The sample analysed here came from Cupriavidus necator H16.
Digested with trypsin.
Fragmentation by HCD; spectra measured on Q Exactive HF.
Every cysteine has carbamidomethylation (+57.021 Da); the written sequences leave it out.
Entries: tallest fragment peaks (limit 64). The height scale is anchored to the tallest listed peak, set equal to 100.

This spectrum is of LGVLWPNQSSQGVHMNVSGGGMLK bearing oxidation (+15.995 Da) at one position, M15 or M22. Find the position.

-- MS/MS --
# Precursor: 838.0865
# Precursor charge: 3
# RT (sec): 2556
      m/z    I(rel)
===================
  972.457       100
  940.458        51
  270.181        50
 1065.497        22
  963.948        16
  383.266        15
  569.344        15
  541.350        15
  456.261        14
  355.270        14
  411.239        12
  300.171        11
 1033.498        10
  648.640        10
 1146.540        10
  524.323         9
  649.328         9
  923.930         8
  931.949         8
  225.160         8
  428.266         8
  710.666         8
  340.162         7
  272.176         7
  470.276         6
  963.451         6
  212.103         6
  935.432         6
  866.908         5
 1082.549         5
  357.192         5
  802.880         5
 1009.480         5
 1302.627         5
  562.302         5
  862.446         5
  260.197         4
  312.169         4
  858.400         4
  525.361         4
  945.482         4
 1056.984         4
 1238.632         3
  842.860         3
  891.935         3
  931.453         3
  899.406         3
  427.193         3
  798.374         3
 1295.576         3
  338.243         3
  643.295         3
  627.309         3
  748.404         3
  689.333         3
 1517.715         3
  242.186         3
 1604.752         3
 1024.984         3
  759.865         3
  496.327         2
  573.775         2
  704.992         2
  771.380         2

The fragment evidence, y6+ at 562.302, y7+ at 649.328 and y9+ at 862.446, agrees with M15 but not with M22. The residue carrying it is M15: LGVLWPNQSSQGVHM(+15.99)NVSGGGMLK.

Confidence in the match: 99%
Labelled peaks: 212.103: int(PN), 242.186: a3+, 260.197: y2+, 270.181: b3+, 272.176: int(LW-CO), 300.171: int(LW), 340.162: int(PNQ), 355.270: a4+, 383.266: b4+, 427.193: int(PNQS), 456.261: int(GVLW), 541.350: a5+, 562.302: y6+, 569.344: b5+, 573.775: y11++, 649.328: y7+, 748.404: y8+, 802.880: y16++, 858.400: y17-NH3++, 862.446: y9+, 866.908: y17++, 891.935: y18-CH4SO++, 923.930: y18++, 940.458: y19-CH4SO++, 945.482: y10-CH4SO+, 963.451: y19-H2O++, 963.948: y19-NH3++, 972.457: y19++, 1009.480: y10+, 1033.498: y20-CH4SO++, 1056.984: y20-NH3++, 1065.497: y20++, 1146.540: y11+, 1238.632: y13-CH4SO+, 1302.627: y13+, 1517.715: y15+, 1604.752: y16+